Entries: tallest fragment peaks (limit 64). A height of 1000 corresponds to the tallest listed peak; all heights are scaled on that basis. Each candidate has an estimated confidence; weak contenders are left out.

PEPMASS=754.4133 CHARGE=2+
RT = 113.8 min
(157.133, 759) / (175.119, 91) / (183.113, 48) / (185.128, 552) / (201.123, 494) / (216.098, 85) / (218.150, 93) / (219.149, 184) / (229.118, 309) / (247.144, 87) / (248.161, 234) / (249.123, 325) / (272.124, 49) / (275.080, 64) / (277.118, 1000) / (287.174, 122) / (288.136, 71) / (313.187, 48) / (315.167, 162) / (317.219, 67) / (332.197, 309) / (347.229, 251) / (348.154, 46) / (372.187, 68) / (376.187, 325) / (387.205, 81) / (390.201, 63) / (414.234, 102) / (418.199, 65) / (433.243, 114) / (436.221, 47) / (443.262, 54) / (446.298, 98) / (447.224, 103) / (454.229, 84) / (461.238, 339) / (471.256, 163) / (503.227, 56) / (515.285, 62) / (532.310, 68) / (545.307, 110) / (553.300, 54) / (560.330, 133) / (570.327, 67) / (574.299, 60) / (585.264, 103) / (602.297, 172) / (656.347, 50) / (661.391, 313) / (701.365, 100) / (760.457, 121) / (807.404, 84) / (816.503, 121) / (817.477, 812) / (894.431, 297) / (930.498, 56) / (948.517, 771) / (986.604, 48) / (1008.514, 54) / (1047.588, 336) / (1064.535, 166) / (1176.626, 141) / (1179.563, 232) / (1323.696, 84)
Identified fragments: 248.16 [y2 +TK], 347.23 [y3 +V], 446.30 [y4 +V], 661.39 [y6 +TN], 760.46 [y7 +V], 817.48 [y8 +G], 948.52 [y9 +M], 1047.59 [y10 +V], 1176.63 [y11 +E], 1323.70 [y12 +F], 185.13 [b2 +AI], 332.20 [b3 +F], 461.24 [b4 +E], 157.13 [a2], 433.24 [a4], 183.11 [VT-H2O internal], 201.12 [VT internal], 216.10 [TN internal], 249.12 [FE-CO internal], 277.12 [FE internal], 288.14 [VMG internal], 313.19 [NVV internal], 315.17 [VTN internal], 372.19 [GVTN internal], 376.19 [FEV internal], 387.21 [VMGV internal], 390.20 [IFE internal], 414.23 [VTNV internal]
Interpretation: AIFEVMGVTNVVTK (confidence 0.99)
Mods: none
Formula: C68H114N16O20S
Precursor error: +0.3 ppm
Share of listed intensity explained: 69%
Bonds covered: 10 of 13
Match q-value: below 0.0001
Source protein: Small ribosomal subunit protein uS5 (rpsE, Q1LI54)
Taxon: Cupriavidus metallidurans
Measured neutral mass: 1506.812 Da
Further peaks fit a co-eluting peptide: DLVDGLSFDELQR [z=2] - 175.12 [y1], 229.12 [b2], 545.31 [y4], 807.40 [y6], 894.43 [y7], 1064.54 [y9], 1179.56 [y10]

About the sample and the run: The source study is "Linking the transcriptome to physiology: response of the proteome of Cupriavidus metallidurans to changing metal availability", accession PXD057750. Sample species: Cupriavidus metallidurans CH34. Conditions of this sample: medium: Tris-buffered mineral salt medium with sodium gluconate. Cleaved with trypsin. Mass spectrometer Orbitrap Exploris 480, fragmentation HCD.